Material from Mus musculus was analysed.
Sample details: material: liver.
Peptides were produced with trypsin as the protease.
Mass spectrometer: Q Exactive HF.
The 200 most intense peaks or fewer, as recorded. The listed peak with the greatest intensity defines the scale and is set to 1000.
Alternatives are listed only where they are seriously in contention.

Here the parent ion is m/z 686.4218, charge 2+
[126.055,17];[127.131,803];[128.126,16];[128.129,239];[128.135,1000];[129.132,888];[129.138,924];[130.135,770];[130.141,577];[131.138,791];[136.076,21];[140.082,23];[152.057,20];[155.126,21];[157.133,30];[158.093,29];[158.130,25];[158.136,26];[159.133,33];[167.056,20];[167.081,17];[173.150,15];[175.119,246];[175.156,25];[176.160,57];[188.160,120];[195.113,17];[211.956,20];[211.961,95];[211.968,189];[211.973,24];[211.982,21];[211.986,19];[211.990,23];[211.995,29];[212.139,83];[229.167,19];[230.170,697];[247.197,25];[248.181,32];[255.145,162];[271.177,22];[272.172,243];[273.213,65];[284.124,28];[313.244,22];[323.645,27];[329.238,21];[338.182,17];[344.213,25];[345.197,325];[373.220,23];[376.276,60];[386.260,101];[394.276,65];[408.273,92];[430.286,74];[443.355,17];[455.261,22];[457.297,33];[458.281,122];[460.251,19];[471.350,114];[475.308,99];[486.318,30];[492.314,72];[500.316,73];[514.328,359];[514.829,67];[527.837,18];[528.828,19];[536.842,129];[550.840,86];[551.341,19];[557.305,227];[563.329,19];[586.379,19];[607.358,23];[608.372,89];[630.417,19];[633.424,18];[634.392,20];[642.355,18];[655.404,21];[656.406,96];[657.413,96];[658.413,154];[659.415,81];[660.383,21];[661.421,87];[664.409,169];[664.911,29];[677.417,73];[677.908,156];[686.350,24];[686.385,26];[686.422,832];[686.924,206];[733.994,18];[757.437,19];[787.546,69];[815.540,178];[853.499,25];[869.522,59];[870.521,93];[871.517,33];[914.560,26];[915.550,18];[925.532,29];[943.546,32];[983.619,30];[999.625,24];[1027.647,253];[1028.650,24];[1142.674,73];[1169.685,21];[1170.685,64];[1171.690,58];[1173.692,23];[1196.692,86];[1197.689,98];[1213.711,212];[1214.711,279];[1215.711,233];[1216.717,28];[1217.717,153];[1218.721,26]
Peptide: [TMT6plex]-DLK[TMT6plex]PSTPR, 99%
Formula: C55[13C]8H108N14[15N]2O17 | Calculated mass: 1370.8287 Da | Precursor mass error: +0.2 ppm | Intensity explained: 68% | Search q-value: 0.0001 | From protein: Nucleophosmin (Npm1, Q61937) | Protein positions: 212-219 | Protein's organism: Mus musculus | Precursor neutral mass: 1370.829 Da
Labelled peaks: {"128.135": "reporter", "129.138": "reporter", "129.132": "reporter", "686.422": "p^2+", "127.131": "reporter", "131.138": "reporter", "130.135": "reporter", "230.170": "intact tag", "130.141": "reporter", "514.328": "y7^2+", "345.197": "b1", "1027.647": "y7", "175.119": "y1", "272.172": "y2", "128.129": "reporter", "557.305": "y5", "686.924": "p^2+ M+1", "815.540": "b3", "255.145": "y2-NH3", "677.908": "p-NH3^2+", "458.281": "b2", "550.840": "b6^2+", "430.286": "a2", "677.417": "p-H2O^2+", "500.316": "b5^2+", "787.546": "a3", "514.829": "y7^2+ M+1", "158.093": "y1-NH3", "914.560": "y6", "1028.650": "y7 M+1", "999.625": "b5", "373.220": "y3", "460.251": "y4", "551.341": "b6^2+ M+1", "128.126": "reporter"}